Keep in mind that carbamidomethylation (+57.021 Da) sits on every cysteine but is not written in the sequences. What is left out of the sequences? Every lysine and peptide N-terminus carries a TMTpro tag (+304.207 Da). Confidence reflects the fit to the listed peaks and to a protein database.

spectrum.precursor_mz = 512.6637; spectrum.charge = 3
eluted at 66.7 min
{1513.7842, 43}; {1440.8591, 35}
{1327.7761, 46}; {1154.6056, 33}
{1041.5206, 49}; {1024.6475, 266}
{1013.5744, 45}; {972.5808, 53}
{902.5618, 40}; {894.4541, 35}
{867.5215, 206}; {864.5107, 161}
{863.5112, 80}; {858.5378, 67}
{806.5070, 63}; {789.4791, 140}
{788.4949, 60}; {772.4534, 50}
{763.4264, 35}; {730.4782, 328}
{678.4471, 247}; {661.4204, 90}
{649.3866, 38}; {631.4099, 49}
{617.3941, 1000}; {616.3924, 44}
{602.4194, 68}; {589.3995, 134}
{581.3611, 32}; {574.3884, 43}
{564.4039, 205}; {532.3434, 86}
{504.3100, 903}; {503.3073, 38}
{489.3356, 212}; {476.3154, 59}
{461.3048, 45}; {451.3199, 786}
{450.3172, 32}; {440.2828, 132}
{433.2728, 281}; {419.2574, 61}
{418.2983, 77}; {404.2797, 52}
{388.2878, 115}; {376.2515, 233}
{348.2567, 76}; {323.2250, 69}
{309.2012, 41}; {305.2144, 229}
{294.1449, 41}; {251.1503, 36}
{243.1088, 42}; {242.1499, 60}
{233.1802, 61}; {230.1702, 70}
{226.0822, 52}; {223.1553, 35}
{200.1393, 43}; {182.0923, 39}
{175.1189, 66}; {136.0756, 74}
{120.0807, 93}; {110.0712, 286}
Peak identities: 451.32 (y1 +K) | 564.40 (y2 +L) | 678.45 (y3 +N) | 806.51 (y4 +Q) | 433.27 (b1 +Q) | 504.31 (b2 +A) | 617.39 (b3 +L) | 730.48 (b4 +L) | 858.54 (b5 +Q) | 972.58 (b6 +N) | 661.42 (y3-NH3) | 788.49 (y4-H2O) | 789.48 (y4-NH3) | 902.56 (y5-NH3) | 476.32 (a2) | 589.40 (a3) | 242.15 (int(LQ)) | 243.11 (int(QN)) | 305.21 (whole tag)
Best match: QALLQNLK, probability 99%
Modifications: only the fixed ones
Theoretical neutral mass: 1534.9692 Da
Mass error: +0.0 ppm
Matched intensity: 58%
Protein: Myosin phosphatase Rho interacting protein (Mprip, A0A0G2JUR5)
Residues: 1038-1045
Observed mass: 1534.969 Da
Order taken from the database: none

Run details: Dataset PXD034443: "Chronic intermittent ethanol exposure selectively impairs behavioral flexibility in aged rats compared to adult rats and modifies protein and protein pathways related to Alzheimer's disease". Species: Rattus norvegicus. Young adult (8 weeks) and aged (70 weeks) rats received ethanol or water by gavage every other day ten times, then were tested for spatial memory and behavioral flexibility. Hippocampal proteomes and phosphoproteomes were compared between ethanol- and water-treated rats within each age group using TMTpro multiplexing, with one plex per age group fractionated into many runs. The sample: material: hippocampus; time: aged (70 weeks old at start); tmt mix: ethanol gavage and water gavage rats; fraction: 18. The peptides come from proteins digested with trypsin. The spectra were recorded on Q Exactive HF.